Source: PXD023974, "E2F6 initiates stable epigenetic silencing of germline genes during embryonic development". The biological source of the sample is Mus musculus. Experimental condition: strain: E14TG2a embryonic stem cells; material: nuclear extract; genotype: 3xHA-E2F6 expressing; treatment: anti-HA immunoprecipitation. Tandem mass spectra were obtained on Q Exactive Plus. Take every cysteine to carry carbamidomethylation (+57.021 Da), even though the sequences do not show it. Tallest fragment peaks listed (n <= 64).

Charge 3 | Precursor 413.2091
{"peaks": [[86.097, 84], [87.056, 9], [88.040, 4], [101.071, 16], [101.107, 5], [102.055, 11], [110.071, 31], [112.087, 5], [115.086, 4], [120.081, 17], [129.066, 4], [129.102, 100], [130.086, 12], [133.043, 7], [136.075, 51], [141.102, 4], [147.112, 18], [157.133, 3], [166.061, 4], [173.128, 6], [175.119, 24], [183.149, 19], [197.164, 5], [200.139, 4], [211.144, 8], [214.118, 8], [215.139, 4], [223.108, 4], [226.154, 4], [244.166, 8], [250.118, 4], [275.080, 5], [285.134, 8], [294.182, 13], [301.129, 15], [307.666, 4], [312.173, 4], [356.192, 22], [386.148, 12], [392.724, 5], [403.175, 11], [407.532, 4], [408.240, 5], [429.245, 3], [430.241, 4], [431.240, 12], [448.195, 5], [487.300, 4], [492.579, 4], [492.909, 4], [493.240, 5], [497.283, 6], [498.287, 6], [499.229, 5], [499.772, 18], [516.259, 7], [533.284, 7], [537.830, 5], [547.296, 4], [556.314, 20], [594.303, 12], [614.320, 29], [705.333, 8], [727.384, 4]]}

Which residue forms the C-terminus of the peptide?
K, that is, lysine.

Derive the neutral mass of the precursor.
The value is 1236.605 Da, the product of (m/z − 1.00728) and 3.

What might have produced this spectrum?
KCNLQYHFK (high)

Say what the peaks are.
86.097 = Imm-L/I, 87.056 = Imm-N, 101.071 = Imm-Q, 101.107 = a1, 110.071 = Imm-H, 120.081 = Imm-F, 129.102 = y1-18, 130.086 = y1-17, 133.043 = Imm-C(cam), 136.075 = Imm-Y, 147.112 = y1, 250.118 = b4-17^2+, 275.080 = int. CN, 285.134 = int. HF, 294.182 = y2, 301.129 = int. YH, 356.192 = int. NLQ, 386.148 = b3-17, 403.175 = b3, 407.532 = precursor-17^3+, 431.240 = y3, 448.195 = int. YHF, 499.229 = b4-17, 516.259 = b4, 594.303 = y4, 705.333 = y5-17

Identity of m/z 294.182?
m/z 294.182 is y2: the last 2 residues (FK), charge 1+.